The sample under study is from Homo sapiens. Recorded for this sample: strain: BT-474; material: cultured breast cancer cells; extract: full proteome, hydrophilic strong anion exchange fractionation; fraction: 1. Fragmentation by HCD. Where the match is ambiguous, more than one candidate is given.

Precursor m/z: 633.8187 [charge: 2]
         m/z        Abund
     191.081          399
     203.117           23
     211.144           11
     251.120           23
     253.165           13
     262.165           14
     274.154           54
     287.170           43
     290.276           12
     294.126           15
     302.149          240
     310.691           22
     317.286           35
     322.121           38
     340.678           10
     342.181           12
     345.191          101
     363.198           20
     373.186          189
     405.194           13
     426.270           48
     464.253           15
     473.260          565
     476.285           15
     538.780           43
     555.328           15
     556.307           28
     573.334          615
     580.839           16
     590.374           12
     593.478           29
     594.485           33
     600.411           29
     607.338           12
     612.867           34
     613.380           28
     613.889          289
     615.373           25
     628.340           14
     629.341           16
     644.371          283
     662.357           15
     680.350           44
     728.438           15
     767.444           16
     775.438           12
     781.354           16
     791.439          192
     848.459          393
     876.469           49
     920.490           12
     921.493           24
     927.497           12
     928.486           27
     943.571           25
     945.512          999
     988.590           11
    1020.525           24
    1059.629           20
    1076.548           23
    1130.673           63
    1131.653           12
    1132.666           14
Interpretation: [Carbamyl]-FMPGFAPLTSR
ID confidence: 99%
Modifications: carbamylation on the N-terminus
Chemical formula: C58H87N15O15S
Monoisotopic mass: 1265.6227 Da
Intensity explained: 78%
Order not shown by the fragments: T9-R11
Peak labels: y3 +TSR at 363.198, y4 +L at 476.285, y5 +P at 573.334, y5++ at 287.170, y6 +A at 644.371, y7 +F at 791.439, y8 +G at 848.459, y9 +P at 945.512, y9++ at 473.260, y10 +M at 1076.548, y10++ at 538.780, b1 +[Carbamyl]-F at 191.081, b2 +M at 322.121, y3-H2O at 345.191, y5-H2O at 555.328, y5-NH3 at 556.307, y9-H2O at 927.497, y9-NH3 at 928.486, y9-H2O++ at 464.253, a2 at 294.126, int. PL at 211.144, int. PGF at 302.149, int. PGFA at 373.186